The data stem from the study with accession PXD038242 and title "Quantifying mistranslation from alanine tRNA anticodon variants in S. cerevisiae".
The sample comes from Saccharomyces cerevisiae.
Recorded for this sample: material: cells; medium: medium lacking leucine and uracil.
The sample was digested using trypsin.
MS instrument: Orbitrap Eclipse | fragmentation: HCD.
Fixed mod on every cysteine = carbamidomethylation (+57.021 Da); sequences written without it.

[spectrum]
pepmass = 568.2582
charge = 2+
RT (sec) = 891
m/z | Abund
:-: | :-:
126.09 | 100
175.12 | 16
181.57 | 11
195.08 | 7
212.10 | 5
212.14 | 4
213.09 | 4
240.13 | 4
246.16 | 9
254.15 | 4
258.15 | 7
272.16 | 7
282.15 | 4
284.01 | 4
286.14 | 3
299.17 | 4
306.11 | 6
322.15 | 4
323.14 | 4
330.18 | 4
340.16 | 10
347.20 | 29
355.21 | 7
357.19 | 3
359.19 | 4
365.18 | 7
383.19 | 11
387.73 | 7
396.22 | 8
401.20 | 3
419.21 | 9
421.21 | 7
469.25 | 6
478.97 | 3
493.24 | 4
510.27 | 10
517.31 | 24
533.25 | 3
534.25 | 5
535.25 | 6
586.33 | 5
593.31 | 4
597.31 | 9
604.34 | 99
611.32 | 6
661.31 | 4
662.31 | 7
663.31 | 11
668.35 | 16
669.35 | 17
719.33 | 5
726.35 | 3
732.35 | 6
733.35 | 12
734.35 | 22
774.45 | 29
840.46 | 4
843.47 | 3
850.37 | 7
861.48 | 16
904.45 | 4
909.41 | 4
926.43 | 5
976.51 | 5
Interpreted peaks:
175.12  y1
246.16  y2
719.33  y6
850.37  y7
286.14  b2
357.19  y3-H2O
258.15  a2
126.09  imm. K(ac)-NH3
Potential peptides:
1) DK(ac)MSEQEAR 0.90
Modifications: acetylation on K2; Chemical formula: C44H74N14O19S; Monoisotopic mass: 1134.4975 Da; Mass error: +3.8 ppm; Share of listed intensity explained: 22%; Backbone bonds with an ion: 4 of 8; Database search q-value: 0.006; From protein: Carbon catabolite-derepressing protein kinase (SNF1, P06782); Protein's organism: Saccharomyces cerevisiae; Measured neutral mass: 1134.502 Da